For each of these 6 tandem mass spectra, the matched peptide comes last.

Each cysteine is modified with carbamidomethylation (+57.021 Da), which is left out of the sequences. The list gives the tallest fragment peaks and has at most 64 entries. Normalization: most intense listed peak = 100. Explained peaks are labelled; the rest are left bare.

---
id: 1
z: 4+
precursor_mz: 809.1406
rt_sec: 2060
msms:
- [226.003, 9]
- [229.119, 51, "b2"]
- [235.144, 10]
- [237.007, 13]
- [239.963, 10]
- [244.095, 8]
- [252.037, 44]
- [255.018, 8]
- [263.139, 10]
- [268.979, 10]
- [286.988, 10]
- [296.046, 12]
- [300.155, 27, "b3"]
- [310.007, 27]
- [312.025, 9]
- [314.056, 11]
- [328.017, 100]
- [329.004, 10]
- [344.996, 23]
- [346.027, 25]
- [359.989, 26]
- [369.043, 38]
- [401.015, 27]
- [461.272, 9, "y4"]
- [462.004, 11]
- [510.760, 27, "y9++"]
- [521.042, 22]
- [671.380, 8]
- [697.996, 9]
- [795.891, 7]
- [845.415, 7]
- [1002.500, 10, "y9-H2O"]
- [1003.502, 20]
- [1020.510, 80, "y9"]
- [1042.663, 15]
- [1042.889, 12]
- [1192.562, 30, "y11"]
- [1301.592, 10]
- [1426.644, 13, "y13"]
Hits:
1. DLASNAMNKLNEMIVYSFGDPSNNFKEGK, 0.90

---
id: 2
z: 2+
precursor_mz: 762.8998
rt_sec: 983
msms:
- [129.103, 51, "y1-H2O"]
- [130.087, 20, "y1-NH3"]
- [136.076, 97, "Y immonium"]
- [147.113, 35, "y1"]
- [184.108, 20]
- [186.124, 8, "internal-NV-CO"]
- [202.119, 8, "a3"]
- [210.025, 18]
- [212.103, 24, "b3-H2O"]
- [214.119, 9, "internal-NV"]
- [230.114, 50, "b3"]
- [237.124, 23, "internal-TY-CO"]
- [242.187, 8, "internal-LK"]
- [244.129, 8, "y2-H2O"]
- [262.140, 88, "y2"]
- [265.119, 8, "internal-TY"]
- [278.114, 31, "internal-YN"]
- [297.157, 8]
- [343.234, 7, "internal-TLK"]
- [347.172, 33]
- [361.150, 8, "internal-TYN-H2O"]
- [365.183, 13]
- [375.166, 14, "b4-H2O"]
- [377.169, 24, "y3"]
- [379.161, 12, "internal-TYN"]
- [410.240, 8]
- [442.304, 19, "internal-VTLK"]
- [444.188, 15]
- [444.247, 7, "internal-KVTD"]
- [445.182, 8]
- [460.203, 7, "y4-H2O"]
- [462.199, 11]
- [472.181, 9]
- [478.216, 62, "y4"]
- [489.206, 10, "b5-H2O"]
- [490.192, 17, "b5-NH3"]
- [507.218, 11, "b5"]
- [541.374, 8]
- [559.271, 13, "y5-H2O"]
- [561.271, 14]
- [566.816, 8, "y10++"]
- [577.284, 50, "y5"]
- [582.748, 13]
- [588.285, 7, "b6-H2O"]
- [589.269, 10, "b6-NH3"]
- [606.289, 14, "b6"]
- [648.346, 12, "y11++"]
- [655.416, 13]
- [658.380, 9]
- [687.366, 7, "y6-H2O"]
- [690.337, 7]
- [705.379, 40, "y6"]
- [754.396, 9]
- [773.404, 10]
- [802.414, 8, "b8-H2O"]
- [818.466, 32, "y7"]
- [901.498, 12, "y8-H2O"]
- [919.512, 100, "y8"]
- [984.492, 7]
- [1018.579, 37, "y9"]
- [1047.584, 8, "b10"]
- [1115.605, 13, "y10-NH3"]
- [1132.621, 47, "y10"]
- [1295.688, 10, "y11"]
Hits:
1. AGTYNVTLKVTDDK, 0.99

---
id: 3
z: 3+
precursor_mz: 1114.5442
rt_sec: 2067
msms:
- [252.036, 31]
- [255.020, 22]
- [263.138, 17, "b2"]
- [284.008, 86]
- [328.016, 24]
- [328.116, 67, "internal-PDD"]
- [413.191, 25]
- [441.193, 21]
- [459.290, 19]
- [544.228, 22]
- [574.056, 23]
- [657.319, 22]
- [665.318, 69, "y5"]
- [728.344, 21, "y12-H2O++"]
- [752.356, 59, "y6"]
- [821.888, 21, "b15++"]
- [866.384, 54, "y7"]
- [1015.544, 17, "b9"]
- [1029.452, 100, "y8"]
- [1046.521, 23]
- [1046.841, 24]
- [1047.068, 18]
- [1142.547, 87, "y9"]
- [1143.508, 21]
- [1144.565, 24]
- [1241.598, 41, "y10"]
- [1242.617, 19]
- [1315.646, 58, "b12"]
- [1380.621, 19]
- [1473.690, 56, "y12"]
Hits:
1. VYGIDKPLEEGNPDDILTMVIYNSPEEYK, 0.90

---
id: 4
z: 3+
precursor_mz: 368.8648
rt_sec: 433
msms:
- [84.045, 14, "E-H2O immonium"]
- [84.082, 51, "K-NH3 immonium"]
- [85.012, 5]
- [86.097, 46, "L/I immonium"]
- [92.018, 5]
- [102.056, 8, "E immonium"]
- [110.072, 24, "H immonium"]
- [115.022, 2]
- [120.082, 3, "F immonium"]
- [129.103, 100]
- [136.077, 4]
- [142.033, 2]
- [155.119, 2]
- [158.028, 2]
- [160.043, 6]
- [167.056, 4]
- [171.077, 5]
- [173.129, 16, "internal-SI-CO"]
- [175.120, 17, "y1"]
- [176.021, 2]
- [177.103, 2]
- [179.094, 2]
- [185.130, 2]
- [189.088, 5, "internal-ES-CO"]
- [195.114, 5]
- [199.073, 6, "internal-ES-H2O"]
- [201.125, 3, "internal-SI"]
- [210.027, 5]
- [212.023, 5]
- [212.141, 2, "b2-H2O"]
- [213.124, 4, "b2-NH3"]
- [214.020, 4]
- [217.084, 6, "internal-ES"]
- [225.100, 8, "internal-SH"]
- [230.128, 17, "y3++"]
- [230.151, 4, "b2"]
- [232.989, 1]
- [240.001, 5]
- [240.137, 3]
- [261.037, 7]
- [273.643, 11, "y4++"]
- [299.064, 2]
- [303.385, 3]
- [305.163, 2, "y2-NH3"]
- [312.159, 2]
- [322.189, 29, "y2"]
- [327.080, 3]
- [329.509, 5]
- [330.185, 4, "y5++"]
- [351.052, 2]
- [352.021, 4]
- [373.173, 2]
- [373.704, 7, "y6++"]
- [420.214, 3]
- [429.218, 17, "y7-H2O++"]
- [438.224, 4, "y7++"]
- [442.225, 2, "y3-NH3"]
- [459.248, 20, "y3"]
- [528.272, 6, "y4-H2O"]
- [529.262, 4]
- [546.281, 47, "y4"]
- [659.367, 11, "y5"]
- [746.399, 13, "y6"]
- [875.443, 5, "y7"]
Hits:
1. TKESISHFR, 0.98

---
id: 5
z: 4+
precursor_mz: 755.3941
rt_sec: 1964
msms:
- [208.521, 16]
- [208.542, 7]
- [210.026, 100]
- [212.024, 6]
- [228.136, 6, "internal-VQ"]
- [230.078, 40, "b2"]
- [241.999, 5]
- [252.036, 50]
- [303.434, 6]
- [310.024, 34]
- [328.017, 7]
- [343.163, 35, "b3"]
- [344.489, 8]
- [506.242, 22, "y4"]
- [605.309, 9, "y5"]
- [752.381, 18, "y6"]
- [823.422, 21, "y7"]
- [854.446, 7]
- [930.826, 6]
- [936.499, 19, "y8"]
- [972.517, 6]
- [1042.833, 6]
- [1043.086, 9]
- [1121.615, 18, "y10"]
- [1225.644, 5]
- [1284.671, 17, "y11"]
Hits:
1. NDIVQSLEKAVDMYKYGKIAFVAMER, 0.90

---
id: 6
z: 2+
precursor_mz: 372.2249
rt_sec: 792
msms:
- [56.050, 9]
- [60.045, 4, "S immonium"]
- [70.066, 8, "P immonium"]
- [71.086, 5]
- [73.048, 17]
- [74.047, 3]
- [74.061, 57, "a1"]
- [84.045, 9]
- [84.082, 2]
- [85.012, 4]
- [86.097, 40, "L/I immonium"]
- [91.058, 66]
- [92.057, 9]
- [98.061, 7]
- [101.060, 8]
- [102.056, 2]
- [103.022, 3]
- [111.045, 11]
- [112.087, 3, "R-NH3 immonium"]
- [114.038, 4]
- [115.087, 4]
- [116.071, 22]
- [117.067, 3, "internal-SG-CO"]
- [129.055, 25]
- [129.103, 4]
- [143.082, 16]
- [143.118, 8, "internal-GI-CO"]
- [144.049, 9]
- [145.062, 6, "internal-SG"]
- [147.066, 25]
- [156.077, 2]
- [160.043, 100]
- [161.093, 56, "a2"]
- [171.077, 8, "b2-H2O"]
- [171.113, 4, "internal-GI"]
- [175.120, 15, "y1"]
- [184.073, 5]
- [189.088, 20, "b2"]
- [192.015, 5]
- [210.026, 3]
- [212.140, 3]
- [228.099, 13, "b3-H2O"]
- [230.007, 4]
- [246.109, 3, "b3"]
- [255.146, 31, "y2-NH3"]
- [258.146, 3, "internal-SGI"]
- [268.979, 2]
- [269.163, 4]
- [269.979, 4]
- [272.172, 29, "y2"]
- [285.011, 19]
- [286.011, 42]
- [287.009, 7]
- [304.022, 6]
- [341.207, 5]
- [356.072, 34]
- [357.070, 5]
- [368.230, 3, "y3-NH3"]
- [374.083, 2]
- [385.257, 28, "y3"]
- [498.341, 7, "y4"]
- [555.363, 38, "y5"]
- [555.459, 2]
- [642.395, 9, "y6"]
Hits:
1. TSGILPR, 0.99

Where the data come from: For digestion, trypsin was used. Acquisition details: instrument Q Exactive HF, fragmentation HCD.